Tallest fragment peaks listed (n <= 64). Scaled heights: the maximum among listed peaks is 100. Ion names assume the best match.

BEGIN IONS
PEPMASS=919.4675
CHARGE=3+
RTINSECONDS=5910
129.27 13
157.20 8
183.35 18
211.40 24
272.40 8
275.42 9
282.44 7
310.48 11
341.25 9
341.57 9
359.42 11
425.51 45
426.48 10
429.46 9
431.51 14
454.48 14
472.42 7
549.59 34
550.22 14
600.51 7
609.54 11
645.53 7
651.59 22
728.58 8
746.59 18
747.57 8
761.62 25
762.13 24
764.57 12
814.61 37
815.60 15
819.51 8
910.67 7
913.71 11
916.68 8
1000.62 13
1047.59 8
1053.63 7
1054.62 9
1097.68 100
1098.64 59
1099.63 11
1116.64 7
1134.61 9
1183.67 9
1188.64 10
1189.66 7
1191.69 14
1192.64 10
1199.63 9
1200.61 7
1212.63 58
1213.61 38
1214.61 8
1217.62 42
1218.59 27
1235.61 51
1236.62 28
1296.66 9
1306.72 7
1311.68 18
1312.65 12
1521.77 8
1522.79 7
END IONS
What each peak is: 275.42 (y2+ +QK) | 431.51 (y4+ +GV) | 651.59 (y6+ +GY) | 814.61 (y7+ +Y) | 1000.62 (y9+ +SV) | 1097.68 (y10+ +P) | 549.59 (y10++) | 1212.63 (y11+ +D) | 1311.68 (y12+ +V) | 1521.77 (y14+ +PL) | 761.62 (y14++) | 1199.63 (y22++) | 157.20 (b1+ +(+43.01)-I) | 272.40 (b2+ +D) | 359.42 (b3+ +S) | 472.42 (b4+ +I) | 819.51 (b7+ +PHL) | 1047.59 (b9+ +NN) | 1134.61 (b10+ +S) | 1235.61 (b11+ +T) | 1053.63 (b19++) | 341.25 (b3-H2O+) | 454.48 (b4-H2O+) | 916.68 (b8-NH3+) | 1116.64 (b10-H2O+) | 1217.62 (b11-H2O+) | 1296.66 (b24-H2O++) | 129.27 (a1+ or y1-H2O+) | 815.60 (y7+ iso1) | 1098.64 (y10+ iso1) | 1213.61 (y11+ iso1) | 1218.59 (b11-H2O+ iso1) | 1236.62 (b11+ iso1) | 1312.65 (y12+ iso1) | 1522.79 (y14+ iso1)
Call: (+43.01)-IDSIPHLNNSTPLVDPSVYGYGVQK, probability 45%; or other, probability 55%
Precursor neutral mass: 2755.381 Da

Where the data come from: Taxon: Homo sapiens. Enzyme used for proteolysis: trypsin. These are HCD spectra acquired on Orbitrap Fusion Lumos. Fragment m/z values are accurate only to about 0.5.